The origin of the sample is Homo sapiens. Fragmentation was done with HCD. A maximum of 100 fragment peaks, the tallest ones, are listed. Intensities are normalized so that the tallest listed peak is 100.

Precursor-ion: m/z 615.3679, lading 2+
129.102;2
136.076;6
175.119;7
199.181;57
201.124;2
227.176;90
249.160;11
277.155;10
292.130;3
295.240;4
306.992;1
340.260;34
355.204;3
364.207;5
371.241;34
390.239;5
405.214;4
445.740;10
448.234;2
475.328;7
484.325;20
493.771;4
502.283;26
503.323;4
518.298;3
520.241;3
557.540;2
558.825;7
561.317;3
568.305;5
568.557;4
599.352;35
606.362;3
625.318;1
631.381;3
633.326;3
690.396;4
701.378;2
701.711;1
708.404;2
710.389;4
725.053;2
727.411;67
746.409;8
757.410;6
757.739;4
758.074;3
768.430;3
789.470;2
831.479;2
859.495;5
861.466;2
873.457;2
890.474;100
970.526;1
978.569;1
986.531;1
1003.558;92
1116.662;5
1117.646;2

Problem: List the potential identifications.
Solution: LLLYQDLPVR (confident)

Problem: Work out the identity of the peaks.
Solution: [(136.08, "imm Y"), (175.12, "y1"), (199.18, "a2"), (227.18, "b2"), (249.16, "int LY-CO"), (277.16, "int LY"), (292.13, "int YQ"), (340.26, "b3"), (355.20, "y6-H2O^2"), (364.21, "y6^2"), (371.24, "y3"), (390.24, "int LLY"), (405.21, "int LYQ"), (445.74, "y7^2"), (475.33, "a4"), (484.33, "y4"), (493.77, "y8-NH3^2"), (502.28, "y8^2"), (503.32, "b4"), (518.30, "int LLYQ"), (520.24, "int LYQD"), (558.83, "y9^2"), (599.35, "y5"), (606.36, "precursor-H2O^2"), (631.38, "b5"), (710.39, "y6-NH3"), (727.41, "y6"), (746.41, "b6"), (859.50, "b7"), (890.47, "y7"), (986.53, "y8-NH3"), (1003.56, "y8")]

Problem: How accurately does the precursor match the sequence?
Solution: Calculated m/z 615.3663 implies an error of +2.7 ppm.